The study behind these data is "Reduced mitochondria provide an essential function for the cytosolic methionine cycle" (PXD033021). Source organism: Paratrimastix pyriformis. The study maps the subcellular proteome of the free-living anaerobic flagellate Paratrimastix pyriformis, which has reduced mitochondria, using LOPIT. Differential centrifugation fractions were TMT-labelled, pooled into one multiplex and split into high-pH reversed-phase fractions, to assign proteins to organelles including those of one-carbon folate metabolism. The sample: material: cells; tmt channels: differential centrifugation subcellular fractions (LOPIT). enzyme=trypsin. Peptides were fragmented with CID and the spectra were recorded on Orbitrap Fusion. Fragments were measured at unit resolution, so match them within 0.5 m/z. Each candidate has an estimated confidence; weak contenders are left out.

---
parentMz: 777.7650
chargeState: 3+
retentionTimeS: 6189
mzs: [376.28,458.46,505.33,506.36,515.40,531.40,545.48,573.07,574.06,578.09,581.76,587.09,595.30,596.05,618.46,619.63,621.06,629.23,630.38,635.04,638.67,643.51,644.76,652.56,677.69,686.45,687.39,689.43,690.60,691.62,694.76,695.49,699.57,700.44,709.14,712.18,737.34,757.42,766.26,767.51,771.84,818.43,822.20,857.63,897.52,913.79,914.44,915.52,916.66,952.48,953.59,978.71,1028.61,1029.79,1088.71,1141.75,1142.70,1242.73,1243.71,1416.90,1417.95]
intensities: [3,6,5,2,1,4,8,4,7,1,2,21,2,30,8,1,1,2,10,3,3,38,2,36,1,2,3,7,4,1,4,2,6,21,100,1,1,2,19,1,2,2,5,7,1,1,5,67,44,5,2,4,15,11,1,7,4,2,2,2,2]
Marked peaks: y1 +K[TMT6plex] 376.28, y2 +E 505.33, y3 +L 618.46, y4 +A 689.43, y6 +PE 915.52, y6^2 458.46, y7 +L 1028.61, y8 +I 1141.75, y9 +T 1242.73, b4 737.34, b6 +TN 952.48, b7^2 +H 545.48, b8^2 +T 596.05, b9^2 +I 652.56, b10^2 +L 709.14, b12^2 +PE 822.20, b13^2 +A 857.63, b15^2 +LE 978.71, b9-18^2 643.51, b8-18^2 or y13^3 587.09, y2 iso1 506.36, y3 iso1 619.63, y6 iso1 916.66, b6 iso1 953.59, y7 iso1 1029.79, y8 iso1 1142.70, y9 iso1 1243.71
Peptide call: [TMT6plex]-C[Carbamidomethyl]LAYTNHTILPEALEK[TMT6plex] - 0.99
Mods: a TMT 6/10/11-plex tag on the N-terminus, carbamidomethylation on C1 and a TMT 6/10/11-plex tag on K16
Molecular formula: C99[13C]8H173N23[15N]2O30S
Precursor mass error: +0.9 ppm
Protein's organism: Paratrimastix pyriformis